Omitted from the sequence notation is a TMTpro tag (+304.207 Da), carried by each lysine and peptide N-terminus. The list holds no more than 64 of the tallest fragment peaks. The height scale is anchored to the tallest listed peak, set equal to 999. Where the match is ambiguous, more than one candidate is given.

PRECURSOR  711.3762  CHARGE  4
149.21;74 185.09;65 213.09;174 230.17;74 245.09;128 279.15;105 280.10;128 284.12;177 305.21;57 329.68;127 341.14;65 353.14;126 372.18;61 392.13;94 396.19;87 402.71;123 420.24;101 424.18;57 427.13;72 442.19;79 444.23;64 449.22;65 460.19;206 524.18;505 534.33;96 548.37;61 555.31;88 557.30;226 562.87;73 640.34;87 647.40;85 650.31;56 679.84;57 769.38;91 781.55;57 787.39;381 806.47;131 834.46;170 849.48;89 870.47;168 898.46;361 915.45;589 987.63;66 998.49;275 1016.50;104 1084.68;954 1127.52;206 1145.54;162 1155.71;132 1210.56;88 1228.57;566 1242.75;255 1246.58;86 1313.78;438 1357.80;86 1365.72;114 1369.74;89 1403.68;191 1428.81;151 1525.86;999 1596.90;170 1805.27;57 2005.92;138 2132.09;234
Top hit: DHTEQTETAPDASAPPSVRPK [0.99]
Modified residues: only the fixed ones
Monoisotopic mass: 2841.4754 Da
Explained intensity: 64%
Cleavages seen: 16 of 20
Measured neutral mass: 2841.476 Da
Ion assignments:
y2 +PK: 548.37
y6: 987.63
y7 +P: 1084.68
y8 +A: 1155.71
y9 +S: 1242.75
y10 +A: 1313.78
y11 +D: 1428.81
y12 +P: 1525.86
y13 +A: 1596.90
y14²⁺ +T: 849.48
b1 +D: 420.24
b2 +H: 557.30
b2²⁺: 279.15
b3²⁺ +T: 329.68
b4 +E: 787.39
b5 +Q: 915.45
b6 +T: 1016.50
b7 +E: 1145.54
b8 +T: 1246.58
y7-NH3²⁺: 534.33
b3-H2O: 640.34
b4-H2O: 769.38
b5-H2O²⁺: 449.22
b6-H2O: 998.49
b7-H2O: 1127.52
b8-H2O: 1228.57
b9-H2O²⁺: 650.31
int PS: 185.09
int PD: 213.09
int APD: 284.12
int PDASA: 442.19
whole tag: 305.21

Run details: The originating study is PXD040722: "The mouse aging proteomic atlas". In terms of species, the sample is from Mus musculus. The sample: strain: C57BL/6J; genotype: wild type; mixed in run: ages 6, 15, 24 and 30 months. The proteins had been digested by trypsin. Measurements were performed with Orbitrap Fusion Lumos as the instrument.